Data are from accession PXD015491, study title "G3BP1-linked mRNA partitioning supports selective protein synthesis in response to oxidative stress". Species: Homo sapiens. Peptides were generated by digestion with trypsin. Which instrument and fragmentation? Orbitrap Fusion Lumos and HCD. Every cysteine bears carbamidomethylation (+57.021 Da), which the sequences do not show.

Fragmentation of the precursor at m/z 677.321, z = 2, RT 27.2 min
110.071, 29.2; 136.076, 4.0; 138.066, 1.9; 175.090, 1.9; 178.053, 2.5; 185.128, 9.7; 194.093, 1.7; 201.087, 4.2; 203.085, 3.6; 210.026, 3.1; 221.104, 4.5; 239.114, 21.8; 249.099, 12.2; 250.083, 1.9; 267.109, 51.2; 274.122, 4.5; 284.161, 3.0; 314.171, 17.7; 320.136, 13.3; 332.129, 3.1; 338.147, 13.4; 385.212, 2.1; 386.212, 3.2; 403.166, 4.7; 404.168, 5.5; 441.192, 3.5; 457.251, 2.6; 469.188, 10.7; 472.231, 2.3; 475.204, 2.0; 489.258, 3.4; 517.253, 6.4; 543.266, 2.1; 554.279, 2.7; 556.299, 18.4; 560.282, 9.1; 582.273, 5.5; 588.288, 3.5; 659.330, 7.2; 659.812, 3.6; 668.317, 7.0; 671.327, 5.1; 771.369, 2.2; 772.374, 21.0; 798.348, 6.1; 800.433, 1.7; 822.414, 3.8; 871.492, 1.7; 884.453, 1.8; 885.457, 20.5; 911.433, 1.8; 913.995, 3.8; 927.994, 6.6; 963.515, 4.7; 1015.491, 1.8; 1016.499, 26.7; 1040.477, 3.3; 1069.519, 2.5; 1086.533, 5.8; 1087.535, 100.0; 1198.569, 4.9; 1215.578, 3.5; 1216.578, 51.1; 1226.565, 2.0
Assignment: HEAMITDLEER[Label:13C(6)15N(4)]
Assignment confidence: high
Mods: a heavy SILAC label on R11; Bonds covered: 10 of 10; Source protein: Myosin-9 (MYH9, P35579); Residues: 1025-1035; Protein's organism: Homo sapiens; Observed mass: 1352.627 Da; Order not fixed by the main ion series: none
What each peak is:
ion	m/z
y9	1087.535
b2	267.109
y10	1216.578
imm. H	110.071
y8	1016.499
a2	239.114
y6	772.374
y7	885.457
y4	556.299
y2	314.171
b3	338.147
b3-H2O	320.136
b2-H2O	249.099
b4	469.188
y1	185.128
p-H2O++	668.317
b7	798.348
b5	582.273
y5	671.327
y10-H2O	1198.569
EA internal	201.087
AM internal	203.085
a4	441.192
b9	1040.477
EAM internal	332.129
a5	554.279
y9-H2O	1069.519
AM-CO internal	175.090
b8	911.433